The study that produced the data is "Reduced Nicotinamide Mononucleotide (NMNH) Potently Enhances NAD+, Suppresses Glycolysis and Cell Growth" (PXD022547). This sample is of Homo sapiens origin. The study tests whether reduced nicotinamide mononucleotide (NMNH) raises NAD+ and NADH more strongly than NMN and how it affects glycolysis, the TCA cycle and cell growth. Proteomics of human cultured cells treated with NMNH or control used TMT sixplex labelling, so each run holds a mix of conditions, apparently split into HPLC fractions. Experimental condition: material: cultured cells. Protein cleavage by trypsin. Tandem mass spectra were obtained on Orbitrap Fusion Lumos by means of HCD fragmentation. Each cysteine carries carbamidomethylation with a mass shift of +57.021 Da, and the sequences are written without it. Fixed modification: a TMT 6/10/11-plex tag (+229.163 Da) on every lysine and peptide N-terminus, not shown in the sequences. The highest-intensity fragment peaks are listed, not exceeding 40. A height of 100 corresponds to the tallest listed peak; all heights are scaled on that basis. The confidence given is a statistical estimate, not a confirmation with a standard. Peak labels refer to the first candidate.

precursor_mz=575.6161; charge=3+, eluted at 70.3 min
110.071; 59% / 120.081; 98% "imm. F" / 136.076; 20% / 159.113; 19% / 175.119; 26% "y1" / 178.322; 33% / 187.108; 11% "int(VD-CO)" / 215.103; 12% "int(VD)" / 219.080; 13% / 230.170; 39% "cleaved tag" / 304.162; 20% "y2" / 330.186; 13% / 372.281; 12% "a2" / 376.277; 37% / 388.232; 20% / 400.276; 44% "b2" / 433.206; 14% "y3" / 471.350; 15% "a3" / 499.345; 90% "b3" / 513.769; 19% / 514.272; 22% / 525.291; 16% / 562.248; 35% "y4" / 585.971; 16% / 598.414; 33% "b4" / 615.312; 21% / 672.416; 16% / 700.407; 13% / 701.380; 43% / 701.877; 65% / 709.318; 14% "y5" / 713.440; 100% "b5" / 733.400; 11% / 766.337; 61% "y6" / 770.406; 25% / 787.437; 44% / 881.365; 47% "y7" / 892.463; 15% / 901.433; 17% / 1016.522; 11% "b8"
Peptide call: GLVVDMDGFEEER (prob. 0.99)
Formula: C71[13C]4H118N17[15N]O26S
Precursor error: -1.5 ppm
Explained intensity: 55%
Backbone bonds with an ion: 11 of 12
Precursor neutral mass: 1723.826 Da